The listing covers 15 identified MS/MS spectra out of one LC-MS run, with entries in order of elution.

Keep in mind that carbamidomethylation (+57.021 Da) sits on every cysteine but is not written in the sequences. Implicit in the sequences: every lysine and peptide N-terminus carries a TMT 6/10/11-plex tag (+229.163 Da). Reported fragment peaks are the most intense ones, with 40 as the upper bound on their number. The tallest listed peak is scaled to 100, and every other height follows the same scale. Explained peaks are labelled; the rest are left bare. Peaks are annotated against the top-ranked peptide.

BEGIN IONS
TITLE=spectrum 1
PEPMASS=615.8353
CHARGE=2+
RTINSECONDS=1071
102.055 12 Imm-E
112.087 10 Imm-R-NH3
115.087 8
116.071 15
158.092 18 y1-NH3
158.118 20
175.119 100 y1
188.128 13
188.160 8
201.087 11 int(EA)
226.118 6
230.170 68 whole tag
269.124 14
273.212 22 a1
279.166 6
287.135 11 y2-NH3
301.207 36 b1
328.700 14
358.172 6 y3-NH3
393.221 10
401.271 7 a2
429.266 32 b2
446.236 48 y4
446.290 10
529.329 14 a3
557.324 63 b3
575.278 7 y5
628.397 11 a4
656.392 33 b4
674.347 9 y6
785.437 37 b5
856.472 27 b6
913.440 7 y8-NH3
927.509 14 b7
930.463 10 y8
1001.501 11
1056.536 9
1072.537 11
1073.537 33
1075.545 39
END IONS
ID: AQQVEAAER (confident)
Share of listed intensity explained: 73% | Bonds covered: 8 of 8 | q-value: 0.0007 | Protein: Plectin (Plec, Q9QXS1)

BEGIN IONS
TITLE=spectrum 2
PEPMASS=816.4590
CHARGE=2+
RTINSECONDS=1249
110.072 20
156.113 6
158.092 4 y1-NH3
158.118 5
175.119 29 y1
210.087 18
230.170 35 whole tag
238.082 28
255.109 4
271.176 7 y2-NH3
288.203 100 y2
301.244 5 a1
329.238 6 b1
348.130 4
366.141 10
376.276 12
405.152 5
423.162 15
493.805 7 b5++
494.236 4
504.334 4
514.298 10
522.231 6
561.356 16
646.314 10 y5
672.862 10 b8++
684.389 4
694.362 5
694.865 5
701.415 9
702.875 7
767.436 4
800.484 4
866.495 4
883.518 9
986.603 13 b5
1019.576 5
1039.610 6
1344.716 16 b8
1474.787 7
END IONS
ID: VQKGDENDIR (fairly confident)
Share of listed intensity explained: 51% | Bonds covered: 4 of 9 | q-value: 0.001 | Protein: Protein ATP1B4 (Atp1b4, Q99ME6)

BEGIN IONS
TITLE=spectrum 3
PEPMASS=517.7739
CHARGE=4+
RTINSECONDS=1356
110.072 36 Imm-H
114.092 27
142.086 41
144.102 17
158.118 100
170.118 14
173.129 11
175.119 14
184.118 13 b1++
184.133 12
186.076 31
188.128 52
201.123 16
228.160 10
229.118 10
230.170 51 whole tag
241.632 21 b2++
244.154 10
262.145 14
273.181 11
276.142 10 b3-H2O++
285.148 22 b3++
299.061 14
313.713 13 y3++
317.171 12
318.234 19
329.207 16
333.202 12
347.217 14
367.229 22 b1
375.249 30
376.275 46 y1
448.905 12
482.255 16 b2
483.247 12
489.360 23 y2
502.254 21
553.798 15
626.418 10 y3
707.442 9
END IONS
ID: HDSSTVEVQDDHIK (fairly confident)
Share of listed intensity explained: 33% | Bonds covered: 6 of 13 | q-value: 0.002 | Protein: AT-rich interactive domain-containing protein 4B (Arid4b, A2CG63)

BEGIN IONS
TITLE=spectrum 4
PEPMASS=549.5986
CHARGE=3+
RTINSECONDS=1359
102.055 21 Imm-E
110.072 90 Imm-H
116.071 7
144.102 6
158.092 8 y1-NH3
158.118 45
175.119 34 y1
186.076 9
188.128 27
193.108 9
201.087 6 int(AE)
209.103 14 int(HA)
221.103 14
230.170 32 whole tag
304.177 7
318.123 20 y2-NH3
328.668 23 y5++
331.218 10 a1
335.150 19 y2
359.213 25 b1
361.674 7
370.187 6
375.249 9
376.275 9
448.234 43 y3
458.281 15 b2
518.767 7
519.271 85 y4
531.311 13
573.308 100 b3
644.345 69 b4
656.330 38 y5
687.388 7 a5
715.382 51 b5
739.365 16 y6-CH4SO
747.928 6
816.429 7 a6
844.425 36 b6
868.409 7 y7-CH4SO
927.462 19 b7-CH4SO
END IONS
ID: EVDAAEM[+15.9949]HAICR (confident)
Share of listed intensity explained: 81% | Bonds covered: 11 of 11 | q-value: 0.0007 | Protein: Extracellular superoxide dismutase [Cu-Zn] (Sod3, O09164)

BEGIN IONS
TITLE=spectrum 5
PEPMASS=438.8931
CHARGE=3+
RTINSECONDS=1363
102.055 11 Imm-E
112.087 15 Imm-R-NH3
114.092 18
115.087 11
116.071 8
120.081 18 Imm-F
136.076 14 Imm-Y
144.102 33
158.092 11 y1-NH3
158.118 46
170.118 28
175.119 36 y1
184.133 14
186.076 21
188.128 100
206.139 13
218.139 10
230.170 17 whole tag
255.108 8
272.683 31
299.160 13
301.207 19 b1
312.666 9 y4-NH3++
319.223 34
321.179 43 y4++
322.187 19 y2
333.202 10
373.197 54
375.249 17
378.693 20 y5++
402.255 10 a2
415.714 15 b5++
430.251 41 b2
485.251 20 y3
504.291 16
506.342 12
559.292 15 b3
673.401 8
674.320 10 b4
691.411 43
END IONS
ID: AEEDRYFR (confident)
Share of listed intensity explained: 39% | Bonds covered: 7 of 7 | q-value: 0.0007 | Protein: ATPase inhibitor, mitochondrial (Atp5if1, O35143)

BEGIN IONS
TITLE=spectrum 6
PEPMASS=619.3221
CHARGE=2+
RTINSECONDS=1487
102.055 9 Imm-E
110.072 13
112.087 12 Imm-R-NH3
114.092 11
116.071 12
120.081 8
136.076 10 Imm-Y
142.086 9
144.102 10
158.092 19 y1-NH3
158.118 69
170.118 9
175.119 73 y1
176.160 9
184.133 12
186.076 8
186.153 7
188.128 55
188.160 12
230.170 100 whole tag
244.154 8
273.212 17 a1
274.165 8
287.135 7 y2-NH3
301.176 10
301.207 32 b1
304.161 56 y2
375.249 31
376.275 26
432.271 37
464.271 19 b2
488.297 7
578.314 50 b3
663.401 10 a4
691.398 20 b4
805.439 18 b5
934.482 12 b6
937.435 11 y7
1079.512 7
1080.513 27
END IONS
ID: AYNLNEER (confident)
Share of listed intensity explained: 54% | Bonds covered: 7 of 7 | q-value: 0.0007 | Protein: Protein CTLA-2-alpha (Ctla2a, P12399)

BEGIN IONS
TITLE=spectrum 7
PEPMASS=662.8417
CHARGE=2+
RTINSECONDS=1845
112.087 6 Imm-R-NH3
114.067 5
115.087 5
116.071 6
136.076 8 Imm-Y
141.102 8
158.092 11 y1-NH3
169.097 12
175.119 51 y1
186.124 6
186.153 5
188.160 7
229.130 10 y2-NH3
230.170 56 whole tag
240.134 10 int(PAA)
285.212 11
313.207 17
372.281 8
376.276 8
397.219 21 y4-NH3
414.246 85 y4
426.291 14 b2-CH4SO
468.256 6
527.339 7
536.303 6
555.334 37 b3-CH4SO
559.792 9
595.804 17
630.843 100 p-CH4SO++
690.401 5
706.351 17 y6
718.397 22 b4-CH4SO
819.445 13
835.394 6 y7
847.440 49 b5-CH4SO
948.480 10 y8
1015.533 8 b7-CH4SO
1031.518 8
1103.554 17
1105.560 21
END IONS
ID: M[+15.9949]LEYEPAAR (confident)
Share of listed intensity explained: 71% | Bonds covered: 5 of 8 | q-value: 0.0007 | Protein: Dual specificity tyrosine-phosphorylation-regulated kinase 1B (Dyrk1b, Q9Z188)

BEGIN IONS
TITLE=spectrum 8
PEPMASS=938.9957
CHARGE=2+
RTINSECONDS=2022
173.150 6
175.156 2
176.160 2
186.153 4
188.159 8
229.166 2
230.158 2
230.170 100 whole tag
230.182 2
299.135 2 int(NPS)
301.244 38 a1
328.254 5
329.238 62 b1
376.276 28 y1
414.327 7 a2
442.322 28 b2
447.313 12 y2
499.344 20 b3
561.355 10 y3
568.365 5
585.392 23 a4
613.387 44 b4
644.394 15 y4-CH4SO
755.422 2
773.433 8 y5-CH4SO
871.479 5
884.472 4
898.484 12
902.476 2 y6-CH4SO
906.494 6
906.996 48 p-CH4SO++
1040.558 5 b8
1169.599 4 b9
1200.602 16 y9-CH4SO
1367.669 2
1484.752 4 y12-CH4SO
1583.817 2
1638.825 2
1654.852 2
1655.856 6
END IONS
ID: VLGNPSNEEM[+15.9949]NAK (confident)
Share of listed intensity explained: 86% | Bonds covered: 9 of 12 | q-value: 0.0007 | Protein: Myosin light chain 1/3, skeletal muscle isoform (Myl1, P05977)

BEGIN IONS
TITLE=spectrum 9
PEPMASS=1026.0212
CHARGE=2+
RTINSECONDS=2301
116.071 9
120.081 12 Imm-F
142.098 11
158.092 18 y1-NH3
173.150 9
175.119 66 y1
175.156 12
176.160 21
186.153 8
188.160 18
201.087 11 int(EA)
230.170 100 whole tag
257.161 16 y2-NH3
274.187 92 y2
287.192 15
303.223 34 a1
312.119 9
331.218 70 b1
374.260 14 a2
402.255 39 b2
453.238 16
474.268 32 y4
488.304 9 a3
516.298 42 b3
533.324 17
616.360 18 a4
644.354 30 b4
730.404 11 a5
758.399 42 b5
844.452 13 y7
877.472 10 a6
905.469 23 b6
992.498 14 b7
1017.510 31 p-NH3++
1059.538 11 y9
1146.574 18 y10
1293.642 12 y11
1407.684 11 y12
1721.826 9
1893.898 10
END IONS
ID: TANQNFSSQLQEAEVR (confident)
Share of listed intensity explained: 83% | Bonds covered: 11 of 15 | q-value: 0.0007 | Protein: Myotonin-protein kinase (Dmpk, P54265)

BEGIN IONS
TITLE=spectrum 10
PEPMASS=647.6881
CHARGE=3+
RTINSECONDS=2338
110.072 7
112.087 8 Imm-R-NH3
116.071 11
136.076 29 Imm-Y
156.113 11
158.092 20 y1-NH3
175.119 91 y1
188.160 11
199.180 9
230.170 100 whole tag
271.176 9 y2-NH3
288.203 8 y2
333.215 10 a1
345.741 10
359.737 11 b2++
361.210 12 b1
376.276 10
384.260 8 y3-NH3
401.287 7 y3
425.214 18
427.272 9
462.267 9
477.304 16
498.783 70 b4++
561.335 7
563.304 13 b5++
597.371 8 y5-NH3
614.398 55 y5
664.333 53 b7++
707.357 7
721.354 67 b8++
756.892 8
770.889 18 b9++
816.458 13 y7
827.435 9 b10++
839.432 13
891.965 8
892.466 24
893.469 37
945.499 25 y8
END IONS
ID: MKYDESDNVLIR (confident)
Share of listed intensity explained: 74% | Bonds covered: 9 of 11 | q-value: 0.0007 | Protein: Mitochondrial import inner membrane translocase subunit TIM44 (Timm44, O35857)

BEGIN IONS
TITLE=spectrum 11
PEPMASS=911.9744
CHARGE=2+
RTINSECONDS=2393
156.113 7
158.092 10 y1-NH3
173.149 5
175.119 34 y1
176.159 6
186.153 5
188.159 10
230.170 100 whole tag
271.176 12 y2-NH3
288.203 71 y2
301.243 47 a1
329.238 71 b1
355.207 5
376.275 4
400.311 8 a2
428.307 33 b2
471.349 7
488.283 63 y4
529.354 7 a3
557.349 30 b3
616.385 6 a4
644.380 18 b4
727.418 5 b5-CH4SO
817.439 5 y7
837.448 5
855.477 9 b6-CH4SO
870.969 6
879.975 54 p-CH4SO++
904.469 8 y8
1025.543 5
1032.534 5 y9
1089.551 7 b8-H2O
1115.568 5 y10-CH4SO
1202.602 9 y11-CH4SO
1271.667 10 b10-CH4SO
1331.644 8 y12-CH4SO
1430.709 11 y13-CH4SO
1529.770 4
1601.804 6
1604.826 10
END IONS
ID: VVESM[+15.9949]QSTLDAEIR (confident)
Share of listed intensity explained: 89% | Bonds covered: 10 of 13 | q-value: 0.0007

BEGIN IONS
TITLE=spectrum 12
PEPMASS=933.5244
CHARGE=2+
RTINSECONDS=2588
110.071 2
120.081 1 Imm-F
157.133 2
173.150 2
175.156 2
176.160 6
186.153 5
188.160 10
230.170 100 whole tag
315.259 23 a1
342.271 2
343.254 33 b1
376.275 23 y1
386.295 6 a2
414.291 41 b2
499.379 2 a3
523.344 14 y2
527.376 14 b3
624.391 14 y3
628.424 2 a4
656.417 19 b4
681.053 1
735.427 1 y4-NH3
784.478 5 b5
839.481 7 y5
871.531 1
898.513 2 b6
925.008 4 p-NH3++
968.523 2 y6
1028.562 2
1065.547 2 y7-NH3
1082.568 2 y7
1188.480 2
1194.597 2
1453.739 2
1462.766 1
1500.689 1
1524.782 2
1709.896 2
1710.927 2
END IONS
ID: IALEQNESQTFK (confident)
Share of listed intensity explained: 87% | Bonds covered: 10 of 11 | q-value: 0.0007 | Protein: Kinesin-like protein KIF13A (Kif13a, Q9EQW7)

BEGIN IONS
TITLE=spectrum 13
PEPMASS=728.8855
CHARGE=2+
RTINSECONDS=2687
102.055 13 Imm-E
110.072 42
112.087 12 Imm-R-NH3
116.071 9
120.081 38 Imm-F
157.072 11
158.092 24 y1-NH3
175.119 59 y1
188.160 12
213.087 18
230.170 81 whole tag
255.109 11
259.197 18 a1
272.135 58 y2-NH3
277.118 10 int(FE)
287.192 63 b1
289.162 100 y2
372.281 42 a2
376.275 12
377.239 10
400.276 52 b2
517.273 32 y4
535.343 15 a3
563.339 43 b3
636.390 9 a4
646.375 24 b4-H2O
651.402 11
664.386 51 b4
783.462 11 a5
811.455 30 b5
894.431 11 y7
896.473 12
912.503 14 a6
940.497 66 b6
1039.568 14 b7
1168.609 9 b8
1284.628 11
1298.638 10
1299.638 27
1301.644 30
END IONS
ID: GLYTFEVENR (confident)
Share of listed intensity explained: 80% | Bonds covered: 9 of 9 | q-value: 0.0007 | Protein: Titin (Ttn, A2ASS6)

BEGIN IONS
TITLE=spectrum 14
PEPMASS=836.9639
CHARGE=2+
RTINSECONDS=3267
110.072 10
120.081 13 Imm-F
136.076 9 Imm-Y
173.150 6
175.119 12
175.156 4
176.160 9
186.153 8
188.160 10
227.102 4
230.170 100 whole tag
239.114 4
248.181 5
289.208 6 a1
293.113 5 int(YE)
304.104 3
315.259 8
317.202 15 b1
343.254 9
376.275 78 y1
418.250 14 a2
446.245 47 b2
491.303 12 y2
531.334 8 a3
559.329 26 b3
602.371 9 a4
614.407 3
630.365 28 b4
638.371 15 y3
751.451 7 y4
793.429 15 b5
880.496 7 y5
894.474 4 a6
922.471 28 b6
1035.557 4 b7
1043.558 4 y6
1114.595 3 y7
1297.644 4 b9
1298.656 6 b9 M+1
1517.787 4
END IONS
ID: SELAYEIFDK (confident)
Share of listed intensity explained: 82% | Bonds covered: 9 of 9 | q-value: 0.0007 | Protein: Myomesin 2 (Myom2, Q14BI5)

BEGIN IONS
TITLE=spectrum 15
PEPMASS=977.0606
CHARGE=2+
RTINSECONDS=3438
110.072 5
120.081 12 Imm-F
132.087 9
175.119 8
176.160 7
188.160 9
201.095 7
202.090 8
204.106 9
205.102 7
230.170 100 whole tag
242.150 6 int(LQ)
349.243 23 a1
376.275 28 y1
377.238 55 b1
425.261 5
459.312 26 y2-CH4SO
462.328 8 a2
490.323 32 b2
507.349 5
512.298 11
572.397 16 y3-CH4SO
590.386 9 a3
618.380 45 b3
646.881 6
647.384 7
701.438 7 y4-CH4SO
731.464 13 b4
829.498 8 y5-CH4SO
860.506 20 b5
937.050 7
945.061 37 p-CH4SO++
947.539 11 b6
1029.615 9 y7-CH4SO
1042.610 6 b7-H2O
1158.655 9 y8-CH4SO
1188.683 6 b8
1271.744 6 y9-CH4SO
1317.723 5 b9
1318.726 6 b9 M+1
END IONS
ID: FLQLESLQELM[+15.9949]K (confident)
Share of listed intensity explained: 82% | Bonds covered: 9 of 11 | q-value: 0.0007 | Protein: Golgi-specific brefeldin A-resistance guanine nucleotide exchange factor 1 (Gbf1, Q6DFZ1)

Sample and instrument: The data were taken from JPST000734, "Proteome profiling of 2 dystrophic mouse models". Organism(s): Mus musculus. Conditions of this sample: strain: C57BL/6 background; material: tibialis anterior muscle; health: mixed: healthy and Duchenne muscular dystrophy models; multiplexed genotypes: wild type, mdx, mdx52 (3 mice each); fraction: IEF fraction 55. Protease for the digest: trypsin. Spectra were recorded on Q Exactive using HCD fragmentation.